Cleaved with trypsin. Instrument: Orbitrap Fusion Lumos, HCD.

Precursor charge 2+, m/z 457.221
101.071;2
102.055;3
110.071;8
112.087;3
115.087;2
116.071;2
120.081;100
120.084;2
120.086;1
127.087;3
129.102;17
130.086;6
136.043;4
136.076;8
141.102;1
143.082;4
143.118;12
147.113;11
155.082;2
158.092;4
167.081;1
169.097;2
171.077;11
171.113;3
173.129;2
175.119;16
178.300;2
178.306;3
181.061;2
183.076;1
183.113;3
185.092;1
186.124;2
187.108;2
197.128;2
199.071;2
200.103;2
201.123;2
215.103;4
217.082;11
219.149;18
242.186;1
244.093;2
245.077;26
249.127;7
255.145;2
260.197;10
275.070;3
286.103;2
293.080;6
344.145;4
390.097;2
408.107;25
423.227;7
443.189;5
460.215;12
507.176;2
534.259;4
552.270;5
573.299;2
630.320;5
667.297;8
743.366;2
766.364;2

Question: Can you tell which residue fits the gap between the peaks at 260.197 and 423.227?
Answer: The gap is 163.030, which matches methionine (M) with dioxidation, residue mass 163.030.

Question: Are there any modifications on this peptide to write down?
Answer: Yes, it has dioxidation on M5.

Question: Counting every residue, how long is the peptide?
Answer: 7 residues long.

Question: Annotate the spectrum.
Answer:
- y1, 147.113
- y2, 260.197
- y3, 423.227
- y4, 552.270
- y5, 667.297
- y6, 766.364
- y1-H2O, 129.102
- y1-NH3, 130.086
- y2-H2O, 242.186
- y4-H2O, 534.259
- a2, 219.149
- int VDE, 344.145
- int DEM[Dioxidation]-H2O, 390.097
- int DEM[Dioxidation], 408.107
- int VDEM[Dioxidation], 507.176
- Imm-E, 102.055
- Imm-F, 120.081

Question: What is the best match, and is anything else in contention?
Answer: FVDEM[Dioxidation]LK (90%)

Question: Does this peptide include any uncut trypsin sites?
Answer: No missed cleavages.

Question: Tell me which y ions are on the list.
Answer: y1, y2, y3, y4, y5 and y6.

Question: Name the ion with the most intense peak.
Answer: mz=120.081; ion=Imm-F; description=the immonium ion of phenylalanine